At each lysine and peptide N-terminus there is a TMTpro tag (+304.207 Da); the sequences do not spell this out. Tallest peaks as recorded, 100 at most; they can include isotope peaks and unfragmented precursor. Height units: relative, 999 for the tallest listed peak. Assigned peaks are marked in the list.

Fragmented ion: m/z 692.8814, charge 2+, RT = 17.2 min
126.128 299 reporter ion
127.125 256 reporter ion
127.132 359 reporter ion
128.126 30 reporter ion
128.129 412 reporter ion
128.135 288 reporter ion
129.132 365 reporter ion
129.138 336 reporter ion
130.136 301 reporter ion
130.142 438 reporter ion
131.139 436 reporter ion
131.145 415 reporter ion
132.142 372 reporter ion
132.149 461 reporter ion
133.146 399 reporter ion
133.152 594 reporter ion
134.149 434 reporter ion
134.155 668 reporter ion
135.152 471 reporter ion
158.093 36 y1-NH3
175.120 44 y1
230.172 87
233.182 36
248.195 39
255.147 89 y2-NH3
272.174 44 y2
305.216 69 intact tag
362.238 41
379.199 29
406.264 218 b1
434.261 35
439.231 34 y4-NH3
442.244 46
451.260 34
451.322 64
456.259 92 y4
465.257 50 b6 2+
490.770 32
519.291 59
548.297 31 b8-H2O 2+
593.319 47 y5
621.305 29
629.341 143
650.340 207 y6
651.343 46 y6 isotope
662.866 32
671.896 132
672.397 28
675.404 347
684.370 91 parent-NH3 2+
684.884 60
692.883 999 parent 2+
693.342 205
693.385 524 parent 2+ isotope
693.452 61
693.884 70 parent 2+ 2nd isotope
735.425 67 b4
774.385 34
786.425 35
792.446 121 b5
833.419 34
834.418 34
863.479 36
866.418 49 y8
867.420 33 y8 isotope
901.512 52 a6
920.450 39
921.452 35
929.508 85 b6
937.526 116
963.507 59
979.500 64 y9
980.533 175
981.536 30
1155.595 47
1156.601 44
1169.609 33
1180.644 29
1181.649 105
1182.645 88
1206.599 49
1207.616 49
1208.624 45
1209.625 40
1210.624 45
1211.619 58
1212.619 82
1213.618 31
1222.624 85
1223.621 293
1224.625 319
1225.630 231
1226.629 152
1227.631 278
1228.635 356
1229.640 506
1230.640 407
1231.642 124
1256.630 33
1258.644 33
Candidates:
1. TISEGHPSPR [secure]
Mods: only the fixed ones
Elemental formula: C53[13C]7H98N16[15N]2O19
Mass error: +3.7 ppm
Intensity explained: 65%
Bond coverage: 7 of 9
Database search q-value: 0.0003
Organism: Mus musculus
Neutral mass: 1383.748 Da

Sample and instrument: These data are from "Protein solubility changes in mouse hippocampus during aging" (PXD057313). Sample source (organism): Mus musculus. Experimental condition: run type: fraction series; material: hippocampus; fraction: 27. Cleavage enzyme: trypsin. The fragmentation method was HCD, and the measurements were made on Orbitrap Exploris 480.